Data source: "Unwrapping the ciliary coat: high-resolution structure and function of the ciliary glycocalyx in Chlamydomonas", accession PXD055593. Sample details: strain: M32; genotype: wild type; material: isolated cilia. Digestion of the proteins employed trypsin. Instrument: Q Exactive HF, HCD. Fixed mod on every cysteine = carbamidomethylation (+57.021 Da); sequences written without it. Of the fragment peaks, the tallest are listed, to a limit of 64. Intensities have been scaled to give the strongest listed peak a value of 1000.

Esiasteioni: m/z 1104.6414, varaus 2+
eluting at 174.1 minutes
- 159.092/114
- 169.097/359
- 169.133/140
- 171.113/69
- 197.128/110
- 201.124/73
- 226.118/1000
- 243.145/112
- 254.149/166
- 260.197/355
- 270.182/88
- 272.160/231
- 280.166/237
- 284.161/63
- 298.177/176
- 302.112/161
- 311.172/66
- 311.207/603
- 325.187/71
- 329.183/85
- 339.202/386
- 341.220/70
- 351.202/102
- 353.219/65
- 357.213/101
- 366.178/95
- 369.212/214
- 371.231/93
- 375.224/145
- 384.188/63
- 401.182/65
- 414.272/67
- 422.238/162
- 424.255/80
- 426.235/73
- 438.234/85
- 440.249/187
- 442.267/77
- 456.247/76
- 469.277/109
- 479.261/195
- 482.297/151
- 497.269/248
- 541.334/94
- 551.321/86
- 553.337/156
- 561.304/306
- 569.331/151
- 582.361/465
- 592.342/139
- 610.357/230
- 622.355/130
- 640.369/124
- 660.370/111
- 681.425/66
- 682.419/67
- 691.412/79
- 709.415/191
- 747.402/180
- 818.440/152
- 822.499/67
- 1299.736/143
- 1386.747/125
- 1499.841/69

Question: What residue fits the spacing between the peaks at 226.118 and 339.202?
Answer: Observed 113.084, residue mass 113.084, matched to leucine or isoleucine (L/I).

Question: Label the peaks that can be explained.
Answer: 260.20 y2, 375.22 y3, 561.30 y4, 660.37 y5, 747.40 y6, 818.44 y7, 1299.74 y12, 1386.75 y13, 1499.84 y14, 169.10 b2, 226.12 b3, 339.20 b4, 440.25 b5, 497.27 b6, 610.36 b7, 709.42 b8, 822.50 b9, 357.21 y3-H2O, 422.24 b5-H2O, 479.26 b6-H2O, 592.34 b7-H2O, 691.41 b8-H2O, 311.21 a4, 469.28 a6, 582.36 a7, 681.43 a8, 169.13 int PV-CO, 171.11 int GL, 197.13 int PV, 201.12 int LS, 254.15 int GLT-H2O, 270.18 int GLV, 272.16 int GLT, 280.17 int LSP-H2O, 284.16 int SPV, 298.18 int LSP, 302.11 int WD, 329.18 int GLTG, 369.21 int PVTA, 371.23 int TGLV, 401.18 int VWD, 482.30 int PVTAL, 553.34 int PVTALA, 159.09 imm. W

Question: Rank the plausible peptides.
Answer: PAGLTGLVLSPVTALASVWDLK, probability 99%

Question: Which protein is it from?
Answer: Uncharacterized protein (CHLRE_18g750047v5, A0A2K3CNK7), residues 4208 to 4229 (shared; other genes: 3).

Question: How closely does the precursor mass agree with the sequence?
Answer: Computed m/z 1104.6356, giving +5.3 ppm error.

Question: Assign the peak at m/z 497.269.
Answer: For m/z 497.269, the assignment is b6: the first 6 residues (PAGLTG), charge 1+.

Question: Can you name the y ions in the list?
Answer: y2, y3, y4, y5, y6, y7, y12, y13 and y14.